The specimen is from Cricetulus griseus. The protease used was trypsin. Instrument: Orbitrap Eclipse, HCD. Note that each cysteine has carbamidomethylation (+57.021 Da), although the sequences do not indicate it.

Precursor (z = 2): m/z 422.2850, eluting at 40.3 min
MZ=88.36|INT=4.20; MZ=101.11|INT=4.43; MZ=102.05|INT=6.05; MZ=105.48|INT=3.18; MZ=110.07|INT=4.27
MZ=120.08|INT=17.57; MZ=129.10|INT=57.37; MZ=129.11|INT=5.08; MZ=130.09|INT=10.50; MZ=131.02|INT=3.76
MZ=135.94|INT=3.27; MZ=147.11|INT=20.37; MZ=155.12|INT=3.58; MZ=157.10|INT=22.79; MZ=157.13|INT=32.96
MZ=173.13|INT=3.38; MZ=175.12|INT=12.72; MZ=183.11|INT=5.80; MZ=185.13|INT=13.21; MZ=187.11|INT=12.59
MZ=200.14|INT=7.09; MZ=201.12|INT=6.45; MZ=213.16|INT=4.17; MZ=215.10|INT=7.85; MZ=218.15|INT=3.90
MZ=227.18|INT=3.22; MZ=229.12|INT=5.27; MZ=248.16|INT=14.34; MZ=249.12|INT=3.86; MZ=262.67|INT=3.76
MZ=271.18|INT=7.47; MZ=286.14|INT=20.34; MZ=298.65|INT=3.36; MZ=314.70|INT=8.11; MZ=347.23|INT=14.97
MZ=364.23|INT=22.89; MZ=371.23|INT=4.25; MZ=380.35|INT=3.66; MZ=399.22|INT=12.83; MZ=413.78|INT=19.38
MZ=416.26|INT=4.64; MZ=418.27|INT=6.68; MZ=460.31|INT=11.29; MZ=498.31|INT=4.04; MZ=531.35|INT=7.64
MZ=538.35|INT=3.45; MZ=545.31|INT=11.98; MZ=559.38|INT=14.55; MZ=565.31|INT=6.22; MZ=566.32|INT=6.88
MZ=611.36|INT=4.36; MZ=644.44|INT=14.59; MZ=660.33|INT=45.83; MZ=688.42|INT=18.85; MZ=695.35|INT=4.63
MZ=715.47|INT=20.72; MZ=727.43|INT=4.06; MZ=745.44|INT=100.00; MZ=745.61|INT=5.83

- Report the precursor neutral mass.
  First m/z − 1.00728, then × 2: 842.555 Da.

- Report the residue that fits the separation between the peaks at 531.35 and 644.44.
  The observed gap, 113.09, agrees with the residue mass of leucine or isoleucine (L/I), 113.08.

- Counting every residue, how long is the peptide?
  Its length is 8 residues.

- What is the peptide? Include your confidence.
  KALLSLAK [firm]

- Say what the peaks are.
  147.11 = y1, 218.15 = y2, 418.27 = y4, 531.35 = y5, 644.44 = y6, 715.47 = y7, 200.14 = b2, 129.10 = y1-H2O, 130.09 = y1-NH3, 201.12 = y2-NH3, 183.11 = b2-NH3, 101.11 = a1, 413.78 = p-NH3^2